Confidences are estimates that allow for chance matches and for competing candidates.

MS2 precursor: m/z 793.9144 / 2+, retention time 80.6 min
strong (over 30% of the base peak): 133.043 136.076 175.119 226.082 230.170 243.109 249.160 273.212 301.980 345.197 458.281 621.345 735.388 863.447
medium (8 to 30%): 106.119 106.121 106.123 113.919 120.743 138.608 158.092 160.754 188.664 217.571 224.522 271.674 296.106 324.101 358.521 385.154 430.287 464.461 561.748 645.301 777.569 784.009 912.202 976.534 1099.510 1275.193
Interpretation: [TMT6plex]-DLYNQLC[Carbamidomethyl]YLR (confidence 0.99)
Mods: a TMT 6/10/11-plex tag on the N-terminus and carbamidomethylation on C7
Molecular formula: C68[13C]4H112N17[15N]O20S
Calculated monoisotopic mass: 1585.8126 Da
Backbone bonds with an ion: 7 of 9
Protein match: DNA polymerase alpha catalytic subunit (PolA1, P26019)
Residues: 1401-1410
Organism: Drosophila melanogaster
Observed mass: 1585.814 Da
Stretches of unproven order: C7-L9
Assignments:
y1 175.119
b1 345.197
b2 458.281
b3 621.345
b4 735.388
b5 863.447
b6 976.534
y1-NH3 158.092
a2 430.287
NQ internal 243.109
C[Carbamidomethyl]Y-CO internal 296.106
C[Carbamidomethyl]Y internal 324.101
imm. C(cam) 133.043
imm. Y 136.076
tag ion 230.170

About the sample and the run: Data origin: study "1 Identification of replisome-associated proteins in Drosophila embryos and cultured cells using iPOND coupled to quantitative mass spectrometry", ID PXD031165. The sample was taken from Drosophila melanogaster. Sample conditions: material: whole embryos; time: 3-5 h after egg laying (post-MZT); extract: iPOND streptavidin pull-down of EdU-labelled nascent chromatin; multiplexed conditions: EdU pulse and thymidine chase replicates. The enzyme used for digestion was trypsin. The experiment used HCD for fragmentation.